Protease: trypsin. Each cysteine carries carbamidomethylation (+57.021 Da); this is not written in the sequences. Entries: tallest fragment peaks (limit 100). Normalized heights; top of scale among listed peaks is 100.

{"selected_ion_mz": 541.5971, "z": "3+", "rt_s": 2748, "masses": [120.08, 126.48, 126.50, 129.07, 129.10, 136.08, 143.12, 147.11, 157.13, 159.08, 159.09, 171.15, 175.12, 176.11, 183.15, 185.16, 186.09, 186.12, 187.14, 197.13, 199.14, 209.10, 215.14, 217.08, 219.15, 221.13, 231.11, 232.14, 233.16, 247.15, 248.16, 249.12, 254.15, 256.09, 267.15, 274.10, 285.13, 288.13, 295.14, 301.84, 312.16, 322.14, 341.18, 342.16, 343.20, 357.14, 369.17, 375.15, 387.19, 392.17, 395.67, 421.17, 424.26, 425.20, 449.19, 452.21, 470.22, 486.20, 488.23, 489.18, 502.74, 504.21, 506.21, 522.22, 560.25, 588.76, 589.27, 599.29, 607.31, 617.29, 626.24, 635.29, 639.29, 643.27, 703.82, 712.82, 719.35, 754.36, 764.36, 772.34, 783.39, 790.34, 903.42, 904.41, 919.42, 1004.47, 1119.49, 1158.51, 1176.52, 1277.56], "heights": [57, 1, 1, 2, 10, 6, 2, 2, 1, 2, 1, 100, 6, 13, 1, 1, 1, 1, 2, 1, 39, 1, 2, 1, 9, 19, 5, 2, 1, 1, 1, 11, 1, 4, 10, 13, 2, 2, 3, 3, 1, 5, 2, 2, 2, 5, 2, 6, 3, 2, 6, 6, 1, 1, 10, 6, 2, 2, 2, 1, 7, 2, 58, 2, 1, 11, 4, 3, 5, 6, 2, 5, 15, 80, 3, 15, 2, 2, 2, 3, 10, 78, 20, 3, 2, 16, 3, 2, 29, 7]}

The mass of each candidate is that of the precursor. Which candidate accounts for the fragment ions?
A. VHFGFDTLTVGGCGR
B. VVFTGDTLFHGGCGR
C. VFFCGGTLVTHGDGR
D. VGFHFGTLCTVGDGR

B, peptide VVFTGDTLFHGGCGR. b and y ion matches: 5 for A, 21 for B, 3 for C and 2 for D.

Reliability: secure
Fragment assignments: internal TG (159.08), a2 (171.15), y1 (175.12), internal TL-CO (187.14), internal TL-H2O (197.13), b2 (199.14), internal TL (215.14), internal DT (217.08), internal VF-CO (219.15), internal FT-CO (221.13), internal FT-H2O (231.11), y2 (232.14), internal VF (247.15), internal FT (249.12), internal TGD-H2O (256.09), internal TGD (274.10), internal FH (285.13), y6++ (322.14), internal TGDT (375.15), internal GDTL (387.19), y3 (392.17), y7++ (395.67), internal FTGD (421.17), y4 (449.19), y8++ (452.21), y9++ (502.74), y5 (506.21), y10++ (560.25), y11++ (588.76), b12-H2O++ (607.31), y6-NH3 (626.24), y12++ (639.29), y6 (643.27), y13-H2O++ (703.82), y13++ (712.82), y7 (790.34), y8 (903.42), y9 (1004.47), y10 (1119.49), y11-H2O (1158.51), y11 (1176.52), y12 (1277.56)